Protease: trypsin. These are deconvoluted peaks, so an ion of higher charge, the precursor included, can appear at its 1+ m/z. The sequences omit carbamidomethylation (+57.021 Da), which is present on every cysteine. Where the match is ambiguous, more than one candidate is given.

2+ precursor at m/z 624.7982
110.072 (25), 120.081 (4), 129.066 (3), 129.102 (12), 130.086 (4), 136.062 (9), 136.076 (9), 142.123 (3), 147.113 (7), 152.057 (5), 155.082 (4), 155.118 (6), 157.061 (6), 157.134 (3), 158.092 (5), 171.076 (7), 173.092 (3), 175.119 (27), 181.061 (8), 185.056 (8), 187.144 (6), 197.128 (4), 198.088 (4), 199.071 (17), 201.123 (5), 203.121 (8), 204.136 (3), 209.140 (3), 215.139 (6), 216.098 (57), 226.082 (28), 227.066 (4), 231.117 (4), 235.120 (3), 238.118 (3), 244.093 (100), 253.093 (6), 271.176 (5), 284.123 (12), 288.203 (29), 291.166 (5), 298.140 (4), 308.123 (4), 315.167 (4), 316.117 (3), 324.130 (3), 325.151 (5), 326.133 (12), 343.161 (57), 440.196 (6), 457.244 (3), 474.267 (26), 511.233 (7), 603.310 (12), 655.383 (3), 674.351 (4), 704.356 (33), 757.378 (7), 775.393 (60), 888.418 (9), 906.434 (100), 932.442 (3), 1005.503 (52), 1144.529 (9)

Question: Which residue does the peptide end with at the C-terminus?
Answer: Arginine (R)

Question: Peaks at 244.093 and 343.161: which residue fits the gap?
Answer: Between the peaks lies a gap of 99.068, matching valine (V), for which the residue mass is 99.068.

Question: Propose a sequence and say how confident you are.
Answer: NEVMATEGELR (confidence 0.99)

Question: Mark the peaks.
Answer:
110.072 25 ?
120.081 4 ?
129.066 3 ?
129.102 12 ?
130.086 4 ?
136.062 9 ?
136.076 9 ?
142.123 3 ?
147.113 7 ?
152.057 5 ?
155.082 4 internal AT-H2O
155.118 6 ?
157.061 6 ?
157.134 3 ?
158.092 5 y1-NH3
171.076 7 ?
173.092 3 internal AT
175.119 27 y1
181.061 8 ?
185.056 8 ?
187.144 6 ?
197.128 4 ?
198.088 4 ?
199.071 17 ?
201.123 5 ?
203.121 8 internal VM-CO
204.136 3 ?
209.140 3 ?
215.139 6 ?
216.098 57 a2
226.082 28 b2-H2O
227.066 4 b2-NH3
231.117 4 internal VM
235.120 3 ?
238.118 3 ?
244.093 100 b2
253.093 6 ?
271.176 5 y2-NH3
284.123 12 ?
288.203 29 y2
291.166 5 ?
298.140 4 ?
308.123 4 ?
315.167 4 a3
316.117 3 internal EGE
324.130 3 ?
325.151 5 b3-H2O
326.133 12 b3-NH3
343.161 57 b3
440.196 6 ?
457.244 3 y4-NH3
474.267 26 y4
511.233 7 ?
603.310 12 y5
655.383 3 ?
674.351 4 ?
704.356 33 y6
757.378 7 y7-H2O
775.393 60 y7
888.418 9 y8-H2O
906.434 100 y8
932.442 3 ?
1005.503 52 y9
1144.529 9 ?

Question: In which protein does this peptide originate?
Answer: Ecotropic viral integration site 5 ortholog isoform X1 (LOC118262603, A0A9R0EF62, Spodoptera frugiperda), residues 753 to 763; the same sequence is also encoded elsewhere (other genes: 2).

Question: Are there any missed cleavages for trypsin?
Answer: No site was missed.